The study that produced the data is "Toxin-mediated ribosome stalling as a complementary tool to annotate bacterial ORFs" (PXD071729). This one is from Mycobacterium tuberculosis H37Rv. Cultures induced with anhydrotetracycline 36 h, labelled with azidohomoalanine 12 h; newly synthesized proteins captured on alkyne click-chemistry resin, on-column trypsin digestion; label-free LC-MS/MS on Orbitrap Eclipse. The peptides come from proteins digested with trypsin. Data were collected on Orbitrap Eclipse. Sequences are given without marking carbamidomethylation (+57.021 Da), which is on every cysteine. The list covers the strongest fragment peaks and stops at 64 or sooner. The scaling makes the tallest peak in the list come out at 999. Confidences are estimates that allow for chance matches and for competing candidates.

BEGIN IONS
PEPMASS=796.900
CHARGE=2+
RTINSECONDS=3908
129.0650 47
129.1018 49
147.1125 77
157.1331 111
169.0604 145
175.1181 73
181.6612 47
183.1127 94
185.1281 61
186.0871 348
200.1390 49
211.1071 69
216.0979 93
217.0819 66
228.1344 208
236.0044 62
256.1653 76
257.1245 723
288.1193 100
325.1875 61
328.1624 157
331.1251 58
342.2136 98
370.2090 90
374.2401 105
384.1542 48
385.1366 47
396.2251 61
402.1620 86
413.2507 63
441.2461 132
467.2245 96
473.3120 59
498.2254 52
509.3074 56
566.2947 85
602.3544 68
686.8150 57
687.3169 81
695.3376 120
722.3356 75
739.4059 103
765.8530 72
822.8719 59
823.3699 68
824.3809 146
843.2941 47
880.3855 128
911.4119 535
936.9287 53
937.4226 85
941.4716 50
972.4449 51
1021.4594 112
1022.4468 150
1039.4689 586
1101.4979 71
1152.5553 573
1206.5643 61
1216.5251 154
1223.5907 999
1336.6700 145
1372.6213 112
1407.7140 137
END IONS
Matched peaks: 175.1181 is y1, 467.2245 is y3, 566.2947 is y4, 695.3376 is y5, 824.3809 is y6, 911.4119 is y7, 1039.4689 is y8, 1152.5553 is y9, 1223.5907 is y10, 1336.6700 is y11, 1407.7140 is y12, 186.0871 is b2, 257.1245 is b3, 370.2090 is b4, 441.2461 is b5, 1021.4594 is y8-H2O, 1022.4468 is y8-NH3, 1206.5643 is y10-NH3, 169.0604 is b2-NH3, 342.2136 is a4, 413.2507 is a5, 157.1331 is internal AI-CO, 185.1281 is internal AI, 216.0979 is internal QS, 217.0819 is internal SE, 256.1653 is internal AIA
Peptide candidates:
1. GQAIALQSEEVYER: 99%
Formula: C68H109N19O25
Monoisotopic mass: 1591.7842 Da
Cleavages seen: 11 of 13
Protein match: Cyclopropane mycolic acid synthase 1 (cmaA1, P9WPB7)
Residues whose order the peaks leave open: G1-Q2, Y12-E13
Probable second peptide in the scan: INTDALDNSAGVDCSDHEVNIK/3 at m/z 796.36, with 147.1125 is y1, 228.1344 is b2, 374.2401 is y3, 473.3120 is y4, 602.3544 is y5, 739.4059 is y6, 941.4716 is y8, 1101.4979 is y9, 1216.5251 is y10, 1372.6213 is y12